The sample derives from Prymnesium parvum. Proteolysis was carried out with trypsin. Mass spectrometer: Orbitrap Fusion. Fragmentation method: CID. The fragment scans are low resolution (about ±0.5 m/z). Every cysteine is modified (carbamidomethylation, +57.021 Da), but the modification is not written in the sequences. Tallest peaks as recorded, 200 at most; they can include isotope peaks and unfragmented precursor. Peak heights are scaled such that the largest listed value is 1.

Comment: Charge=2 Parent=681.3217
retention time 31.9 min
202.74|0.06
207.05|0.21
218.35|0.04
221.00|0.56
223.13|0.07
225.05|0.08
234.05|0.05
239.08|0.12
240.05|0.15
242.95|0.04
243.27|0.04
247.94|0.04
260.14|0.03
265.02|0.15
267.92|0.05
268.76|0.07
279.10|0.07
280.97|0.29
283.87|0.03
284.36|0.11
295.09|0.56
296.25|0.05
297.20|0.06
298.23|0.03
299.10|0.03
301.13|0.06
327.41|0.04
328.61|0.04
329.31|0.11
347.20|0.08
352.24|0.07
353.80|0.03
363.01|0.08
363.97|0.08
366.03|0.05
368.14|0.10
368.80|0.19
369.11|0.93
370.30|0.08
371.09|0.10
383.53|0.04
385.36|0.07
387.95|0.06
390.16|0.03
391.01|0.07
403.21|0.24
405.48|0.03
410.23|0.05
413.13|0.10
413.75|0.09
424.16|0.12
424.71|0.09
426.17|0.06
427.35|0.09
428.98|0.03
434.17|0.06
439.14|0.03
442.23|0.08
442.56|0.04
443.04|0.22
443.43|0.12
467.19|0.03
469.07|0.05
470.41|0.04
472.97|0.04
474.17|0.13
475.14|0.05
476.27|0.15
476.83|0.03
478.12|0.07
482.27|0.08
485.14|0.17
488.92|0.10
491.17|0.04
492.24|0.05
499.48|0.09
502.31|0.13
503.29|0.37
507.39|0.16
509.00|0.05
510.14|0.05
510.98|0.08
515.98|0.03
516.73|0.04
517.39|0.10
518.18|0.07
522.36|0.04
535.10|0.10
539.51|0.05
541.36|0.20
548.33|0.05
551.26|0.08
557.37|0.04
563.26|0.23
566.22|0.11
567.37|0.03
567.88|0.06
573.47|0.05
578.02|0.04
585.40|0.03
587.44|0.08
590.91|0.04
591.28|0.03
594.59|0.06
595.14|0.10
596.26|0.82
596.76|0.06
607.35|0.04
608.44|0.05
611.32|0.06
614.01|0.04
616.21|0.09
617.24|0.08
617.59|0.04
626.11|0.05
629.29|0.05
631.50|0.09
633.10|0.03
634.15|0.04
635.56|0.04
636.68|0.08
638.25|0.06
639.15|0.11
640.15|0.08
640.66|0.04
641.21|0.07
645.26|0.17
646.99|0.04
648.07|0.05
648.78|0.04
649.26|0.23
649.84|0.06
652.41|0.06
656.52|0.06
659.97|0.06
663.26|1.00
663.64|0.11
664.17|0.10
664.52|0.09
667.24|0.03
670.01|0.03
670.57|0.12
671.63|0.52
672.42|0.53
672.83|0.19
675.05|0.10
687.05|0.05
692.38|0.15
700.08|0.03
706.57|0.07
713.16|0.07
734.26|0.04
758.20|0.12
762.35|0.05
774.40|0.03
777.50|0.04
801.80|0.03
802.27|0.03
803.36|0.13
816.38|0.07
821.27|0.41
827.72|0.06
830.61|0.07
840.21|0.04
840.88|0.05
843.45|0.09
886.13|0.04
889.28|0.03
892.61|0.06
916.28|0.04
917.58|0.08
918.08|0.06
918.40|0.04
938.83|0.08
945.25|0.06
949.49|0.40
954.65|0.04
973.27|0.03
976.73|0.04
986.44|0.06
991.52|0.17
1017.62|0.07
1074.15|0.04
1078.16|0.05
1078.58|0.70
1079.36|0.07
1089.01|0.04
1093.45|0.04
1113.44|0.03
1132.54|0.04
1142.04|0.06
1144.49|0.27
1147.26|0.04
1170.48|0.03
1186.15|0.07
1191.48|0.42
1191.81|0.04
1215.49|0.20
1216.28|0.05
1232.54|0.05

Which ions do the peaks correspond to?
y10 2+	596.26
y9	1078.58
parent-H2O 2+	672.42
y10	1191.48
y7	821.27
y8	949.49
b10	1144.49
y5	563.26
b5	541.36
b11	1215.49
y6	692.38
y4	476.27
y7-H2O	803.36
b3	284.36
b4	413.13
y3	347.20

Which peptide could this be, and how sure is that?
AVIEQEESEEAK, very strong, 99%

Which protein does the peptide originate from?
Cilia- and flagella-associated protein 58 central coiled coil domain-containing protein (AB1Y20_019446, A0AB34JSE7), residues 563 to 574.

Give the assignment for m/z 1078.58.
Assignment for m/z 1078.58: y9, i.e. the last 9 residues (EQEESEEAK), charge 1+.

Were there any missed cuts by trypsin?
Zero.